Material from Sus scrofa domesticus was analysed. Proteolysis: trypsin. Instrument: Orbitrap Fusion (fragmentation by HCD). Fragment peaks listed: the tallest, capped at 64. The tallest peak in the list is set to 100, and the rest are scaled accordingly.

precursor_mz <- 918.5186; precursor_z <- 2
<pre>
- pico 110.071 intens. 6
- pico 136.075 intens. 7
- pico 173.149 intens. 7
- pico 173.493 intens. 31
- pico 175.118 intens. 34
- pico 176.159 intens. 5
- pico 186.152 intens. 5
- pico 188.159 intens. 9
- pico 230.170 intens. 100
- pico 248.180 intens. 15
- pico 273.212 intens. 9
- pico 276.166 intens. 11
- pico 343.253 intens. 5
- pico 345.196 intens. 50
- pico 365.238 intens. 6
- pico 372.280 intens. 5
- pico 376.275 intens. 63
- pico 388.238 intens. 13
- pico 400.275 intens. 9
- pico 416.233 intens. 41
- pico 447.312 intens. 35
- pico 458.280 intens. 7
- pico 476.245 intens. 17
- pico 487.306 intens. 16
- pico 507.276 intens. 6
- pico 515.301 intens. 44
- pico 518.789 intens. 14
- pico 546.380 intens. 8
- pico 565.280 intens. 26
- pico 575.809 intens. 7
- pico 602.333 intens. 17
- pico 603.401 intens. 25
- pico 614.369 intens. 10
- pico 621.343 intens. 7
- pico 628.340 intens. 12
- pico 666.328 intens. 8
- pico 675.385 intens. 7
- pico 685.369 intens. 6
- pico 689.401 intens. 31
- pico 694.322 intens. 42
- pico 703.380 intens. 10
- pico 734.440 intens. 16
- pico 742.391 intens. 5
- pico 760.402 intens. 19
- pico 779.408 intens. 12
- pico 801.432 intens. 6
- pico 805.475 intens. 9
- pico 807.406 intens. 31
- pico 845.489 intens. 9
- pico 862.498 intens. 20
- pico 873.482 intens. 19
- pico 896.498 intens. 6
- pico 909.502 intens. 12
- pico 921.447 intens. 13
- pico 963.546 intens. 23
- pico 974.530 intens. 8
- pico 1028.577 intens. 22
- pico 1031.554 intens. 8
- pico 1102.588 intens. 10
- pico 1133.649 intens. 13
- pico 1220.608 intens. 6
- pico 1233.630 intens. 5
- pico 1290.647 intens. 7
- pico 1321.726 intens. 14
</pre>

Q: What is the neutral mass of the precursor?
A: 1835.023 Da, found by subtracting 1.00728 from the m/z and multiplying the difference by 2.

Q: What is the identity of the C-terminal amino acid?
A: Lysine, written K.

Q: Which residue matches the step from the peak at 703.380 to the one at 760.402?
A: That is a gap of 57.022, so it matches glycine (G) (residue mass 57.021).

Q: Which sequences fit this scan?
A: {"(tmt)-DAVSTGLTGAMGVAK(tmt)": "99%"}

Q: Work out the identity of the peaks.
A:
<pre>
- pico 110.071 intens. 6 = ?
- pico 136.075 intens. 7 = ?
- pico 173.149 intens. 7 = ?
- pico 173.493 intens. 31 = ?
- pico 175.118 intens. 34 = ?
- pico 176.159 intens. 5 = ?
- pico 186.152 intens. 5 = ?
- pico 188.159 intens. 9 = ?
- pico 230.170 intens. 100 = tag ion
- pico 248.180 intens. 15 = ?
- pico 273.212 intens. 9 = ?
- pico 276.166 intens. 11 = ?
- pico 343.253 intens. 5 = ?
- pico 345.196 intens. 50 = b1
- pico 365.238 intens. 6 = ?
- pico 372.280 intens. 5 = ?
- pico 376.275 intens. 63 = y1
- pico 388.238 intens. 13 = a2
- pico 400.275 intens. 9 = ?
- pico 416.233 intens. 41 = b2
- pico 447.312 intens. 35 = y2
- pico 458.280 intens. 7 = ?
- pico 476.245 intens. 17 = ?
- pico 487.306 intens. 16 = a3
- pico 507.276 intens. 6 = ?
- pico 515.301 intens. 44 = b3
- pico 518.789 intens. 14 = ?
- pico 546.380 intens. 8 = y3
- pico 565.280 intens. 26 = ?
- pico 575.809 intens. 7 = ?
- pico 602.333 intens. 17 = b4
- pico 603.401 intens. 25 = y4
- pico 614.369 intens. 10 = ?
- pico 621.343 intens. 7 = ?
- pico 628.340 intens. 12 = ?
- pico 666.328 intens. 8 = ?
- pico 675.385 intens. 7 = a5
- pico 685.369 intens. 6 = b5-H2O
- pico 689.401 intens. 31 = ?
- pico 694.322 intens. 42 = ?
- pico 703.380 intens. 10 = b5
- pico 734.440 intens. 16 = y5
- pico 742.391 intens. 5 = b6-H2O
- pico 760.402 intens. 19 = b6
- pico 779.408 intens. 12 = ?
- pico 801.432 intens. 6 = ?
- pico 805.475 intens. 9 = y6
- pico 807.406 intens. 31 = ?
- pico 845.489 intens. 9 = a7
- pico 862.498 intens. 20 = y7
- pico 873.482 intens. 19 = b7
- pico 896.498 intens. 6 = ?
- pico 909.502 intens. 12 = precursor-H2O 2+
- pico 921.447 intens. 13 = ?
- pico 963.546 intens. 23 = y8
- pico 974.530 intens. 8 = b8
- pico 1028.577 intens. 22 = ?
- pico 1031.554 intens. 8 = b9
- pico 1102.588 intens. 10 = b10
- pico 1133.649 intens. 13 = y10
- pico 1220.608 intens. 6 = ?
- pico 1233.630 intens. 5 = b11
- pico 1290.647 intens. 7 = b12
- pico 1321.726 intens. 14 = y12
</pre>
Another precursor seems to contribute: (tmt)-GYDEIPLEPTDK(tmt) (2+, m/z 917.99): 565.280: b3; 689.401: y4; 694.322: b4; 807.406: b5; 1028.577: y7